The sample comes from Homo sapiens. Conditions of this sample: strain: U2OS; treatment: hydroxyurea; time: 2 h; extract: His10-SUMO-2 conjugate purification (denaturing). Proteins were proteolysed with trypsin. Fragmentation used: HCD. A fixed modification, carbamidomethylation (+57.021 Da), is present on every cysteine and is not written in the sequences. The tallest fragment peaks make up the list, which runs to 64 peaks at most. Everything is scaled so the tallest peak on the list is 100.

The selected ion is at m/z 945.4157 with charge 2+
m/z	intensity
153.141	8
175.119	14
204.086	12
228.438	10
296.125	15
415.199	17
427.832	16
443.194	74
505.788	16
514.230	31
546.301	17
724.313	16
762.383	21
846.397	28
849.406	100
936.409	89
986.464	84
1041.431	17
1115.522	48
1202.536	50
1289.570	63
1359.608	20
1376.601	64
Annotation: 175.119 is y1 +R, 546.301 is y5, 762.383 is y7 +SE, 849.406 is y8 +S, 986.464 is y9 +H, 1115.522 is y10 +E, 1202.536 is y11 +S, 1289.570 is y12 +S, 1376.601 is y13 +S, 724.313 is y14^2 +A, 846.397 is y16^2 +PF, 296.125 is b3 +[Gln->pyro-Glu]-QSP, 443.194 is b4 +F, 514.230 is b5 +A, 1041.431 is b10, 415.199 is a4, 936.409 is precursor-18^2
Ranked matches: {"[Gln->pyro-Glu]-QSPFASSSEHSSENGSLR": 0.99}
PTMs: cyclisation to pyroglutamate on the N-terminus
Theoretical neutral mass: 1888.8187 Da
Precursor error: -1.0 ppm
Intensity explained: 90%
Protein match: BCL11 transcription factor A (BCL11A, Q9H165)
Position in protein: 681-698
Measured neutral mass: 1888.817 Da